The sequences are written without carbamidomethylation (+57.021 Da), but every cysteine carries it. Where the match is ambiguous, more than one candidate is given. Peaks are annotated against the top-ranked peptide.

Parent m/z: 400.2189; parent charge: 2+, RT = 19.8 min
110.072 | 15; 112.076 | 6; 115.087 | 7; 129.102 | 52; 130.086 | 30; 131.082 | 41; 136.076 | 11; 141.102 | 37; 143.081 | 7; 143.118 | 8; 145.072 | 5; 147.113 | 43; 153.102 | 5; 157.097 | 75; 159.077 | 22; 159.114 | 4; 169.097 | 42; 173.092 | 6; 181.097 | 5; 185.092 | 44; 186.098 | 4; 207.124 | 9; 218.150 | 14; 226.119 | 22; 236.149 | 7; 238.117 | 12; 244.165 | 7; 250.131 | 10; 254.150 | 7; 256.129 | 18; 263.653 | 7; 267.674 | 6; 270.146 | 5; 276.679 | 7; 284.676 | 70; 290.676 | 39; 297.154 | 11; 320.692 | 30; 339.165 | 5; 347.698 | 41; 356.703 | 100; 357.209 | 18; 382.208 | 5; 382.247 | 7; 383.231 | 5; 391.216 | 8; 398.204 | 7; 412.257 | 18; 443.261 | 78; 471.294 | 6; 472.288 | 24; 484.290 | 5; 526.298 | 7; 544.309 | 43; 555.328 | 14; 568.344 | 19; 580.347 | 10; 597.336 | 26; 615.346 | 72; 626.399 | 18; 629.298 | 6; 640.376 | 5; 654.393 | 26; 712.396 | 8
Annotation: 147.11 = y1, 218.15 = y2, 443.26 = y4, 544.31 = y5, 615.35 = y6, 712.40 = y7, 356.70 = y7++, 185.09 = b2, 256.13 = b3, 129.10 = y1-H2O, 130.09 = y1-NH3, 526.30 = y5-H2O, 263.65 = y5-H2O++, 597.34 = y6-H2O, 347.70 = y7-H2O++, 238.12 = b3-H2O, 339.17 = b4-H2O, 157.10 = a2, 391.22 = parent-H2O++, 141.10 = internal-PA-CO, 169.10 = internal-PA, 173.09 = internal-AT, 226.12 = internal-PQ, 270.15 = internal-PAT, 297.15 = internal-PQA, 398.20 = internal-ATPQ
Peptide call: SPATPQAK - 0.99
Theoretical neutral mass: 798.4236 Da; Precursor error: -0.4 ppm; Cleavages seen: 6 of 7; Source protein: Gamma-soluble NSF attachment protein (NAPG, Q99747); Organism: Homo sapiens

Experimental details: Sample species: Homo sapiens. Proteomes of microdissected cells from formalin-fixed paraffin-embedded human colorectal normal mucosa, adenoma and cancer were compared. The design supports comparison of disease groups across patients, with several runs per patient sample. Experimental condition: material: colorectal tissue, microdissected cells (FFPE); clinical group: adenoma. The protein sample was treated with trypsin for digestion. The technique used to fragment the peptides was HCD.